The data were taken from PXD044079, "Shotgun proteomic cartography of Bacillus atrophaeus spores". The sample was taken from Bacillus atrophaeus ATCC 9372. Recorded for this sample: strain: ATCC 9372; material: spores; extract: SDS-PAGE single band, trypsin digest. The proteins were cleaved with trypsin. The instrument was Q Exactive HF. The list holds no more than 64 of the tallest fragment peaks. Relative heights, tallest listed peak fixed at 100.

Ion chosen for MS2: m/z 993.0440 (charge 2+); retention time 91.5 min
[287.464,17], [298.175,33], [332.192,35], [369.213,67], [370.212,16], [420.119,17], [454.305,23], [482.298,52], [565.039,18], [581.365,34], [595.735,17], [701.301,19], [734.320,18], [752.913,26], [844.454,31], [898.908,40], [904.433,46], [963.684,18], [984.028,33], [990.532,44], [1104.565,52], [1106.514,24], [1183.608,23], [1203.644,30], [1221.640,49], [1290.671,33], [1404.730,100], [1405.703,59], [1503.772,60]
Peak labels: {"298.175": "b3", "332.192": "y3", "369.213": "b4", "482.298": "b5", "581.365": "b6", "844.454": "y15²⁺", "984.028": "prec-H2O²⁺", "990.532": "y8", "1104.565": "y9", "1203.644": "y10", "1290.671": "y11", "1404.730": "y12", "1503.772": "y13"}
Suggested sequence: SPIALVNSVNPYRIEGQK (99%)
Modified residues: none; Formula: C88H145N25O27; Precursor mass error: -0.4 ppm; Source protein: Threonine synthase (BATR1942_13950, A0ABN3ZDR2); Location: 146-163; Organism: Bacillus atrophaeus; Neutral mass: 1984.073 Da; Residues whose order the peaks leave open: S1-I3, P11-E15, G16-K18